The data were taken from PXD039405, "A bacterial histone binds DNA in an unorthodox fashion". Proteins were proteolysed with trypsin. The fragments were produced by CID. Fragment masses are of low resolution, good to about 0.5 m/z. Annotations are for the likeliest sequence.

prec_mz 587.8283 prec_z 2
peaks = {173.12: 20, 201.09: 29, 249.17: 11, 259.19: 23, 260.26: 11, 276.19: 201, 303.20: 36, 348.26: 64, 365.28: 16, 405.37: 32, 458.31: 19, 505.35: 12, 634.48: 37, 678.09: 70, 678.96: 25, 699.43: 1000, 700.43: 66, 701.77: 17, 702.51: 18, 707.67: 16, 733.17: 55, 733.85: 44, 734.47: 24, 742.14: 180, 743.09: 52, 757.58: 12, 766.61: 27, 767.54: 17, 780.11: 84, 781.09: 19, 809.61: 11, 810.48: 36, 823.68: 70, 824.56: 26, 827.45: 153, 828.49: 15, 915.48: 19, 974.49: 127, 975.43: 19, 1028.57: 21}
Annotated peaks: 173.12 is a2 | 201.09 is b2 | 348.26 is b3 | 405.37 is y7-H2O 2+ | 699.43 is y6 | 700.43 is y6 isotope | 810.48 is y7-NH3 | 827.45 is y7 | 828.49 is y7 isotope | 915.48 is b8 | 974.49 is y8 | 975.43 is y8 isotope | 1028.57 is b9
Peptide: SLFQPENVLK - near certain, 99%
Formula: C54H87N13O16
Monoisotopic mass: 1173.6394 Da
Mass error: +2.3 ppm
Matched intensity: 59%
Backbone bonds with an ion: 5 of 9
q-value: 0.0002
From protein: Carbonic anhydrase (B9G79_07880, A0A1Z3N7P4)
Protein's organism: Bdellovibrio bacteriovorus
Measured neutral mass: 1173.642 Da
Order not fixed by the main ion series: S1-L2, P5-V8